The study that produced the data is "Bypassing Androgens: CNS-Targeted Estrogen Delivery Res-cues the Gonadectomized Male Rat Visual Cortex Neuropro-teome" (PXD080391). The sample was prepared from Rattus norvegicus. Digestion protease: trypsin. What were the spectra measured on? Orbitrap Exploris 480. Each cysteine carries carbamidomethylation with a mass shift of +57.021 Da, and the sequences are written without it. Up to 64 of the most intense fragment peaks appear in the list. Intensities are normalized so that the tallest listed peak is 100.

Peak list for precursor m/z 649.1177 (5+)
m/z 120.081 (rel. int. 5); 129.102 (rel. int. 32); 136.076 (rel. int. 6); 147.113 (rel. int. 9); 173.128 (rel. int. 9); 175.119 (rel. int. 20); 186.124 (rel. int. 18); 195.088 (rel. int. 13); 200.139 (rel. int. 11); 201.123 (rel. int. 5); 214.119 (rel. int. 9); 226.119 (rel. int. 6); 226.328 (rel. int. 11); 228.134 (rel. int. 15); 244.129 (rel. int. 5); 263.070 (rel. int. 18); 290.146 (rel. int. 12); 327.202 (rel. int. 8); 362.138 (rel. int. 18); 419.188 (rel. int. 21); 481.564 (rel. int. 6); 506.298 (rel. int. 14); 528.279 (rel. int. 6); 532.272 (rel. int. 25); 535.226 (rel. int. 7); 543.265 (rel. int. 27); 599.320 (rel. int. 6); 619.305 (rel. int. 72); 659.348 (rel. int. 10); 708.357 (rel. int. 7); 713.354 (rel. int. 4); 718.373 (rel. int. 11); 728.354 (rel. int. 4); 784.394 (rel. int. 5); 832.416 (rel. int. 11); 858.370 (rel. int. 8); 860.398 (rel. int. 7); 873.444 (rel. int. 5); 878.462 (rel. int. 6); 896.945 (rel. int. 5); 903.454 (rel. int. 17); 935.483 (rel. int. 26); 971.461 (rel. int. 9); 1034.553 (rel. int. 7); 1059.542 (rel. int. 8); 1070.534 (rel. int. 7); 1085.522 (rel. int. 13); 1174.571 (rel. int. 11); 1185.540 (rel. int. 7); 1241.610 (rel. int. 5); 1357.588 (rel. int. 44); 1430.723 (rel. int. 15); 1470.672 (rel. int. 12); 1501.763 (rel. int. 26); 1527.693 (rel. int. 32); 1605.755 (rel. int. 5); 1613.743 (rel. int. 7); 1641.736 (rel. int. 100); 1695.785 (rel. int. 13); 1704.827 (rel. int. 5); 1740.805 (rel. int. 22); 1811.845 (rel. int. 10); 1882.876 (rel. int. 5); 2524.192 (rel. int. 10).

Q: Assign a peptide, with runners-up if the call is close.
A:
1) HGGPADEERHVGDLGNVAAGKDGVANVSIEDR (99%)

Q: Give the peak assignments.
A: 175.119 -> y(1); 290.146 -> y(2); 419.188 -> y(3); 532.272 -> y(4); 619.305 -> y(5); 718.373 -> y(6); 832.416 -> y(7); 903.454 -> y(8); 1059.542 -> y(10); 1174.571 -> y(11); 1430.723 -> y(14); 1501.763 -> y(15); 195.088 -> b(2); 535.226 -> b(6); 1185.540 -> b(11); 1357.588 -> b(13); 1470.672 -> b(14); 1527.693 -> b(15); 1641.736 -> b(16); 1740.805 -> b(17); 1811.845 -> b(18); 1882.876 -> b(19); 2524.192 -> b(26); 1613.743 -> a(16); 173.128 -> internal SI-CO; 186.124 -> internal GK; 201.123 -> internal SI; 214.119 -> internal NV; 226.119 -> internal GPA; 228.134 -> internal GVA; 244.129 -> internal KD
Another precursor seems to contribute: M[+15.9949]DVGGLSDPYVK/2 at m/z 648.81, with 147.113 -> y(1); 263.070 -> b(2); 362.138 -> b(3); 506.298 -> y(4); 708.357 -> y(6); 878.462 -> y(8); 935.483 -> y(9); 1034.553 -> y(10)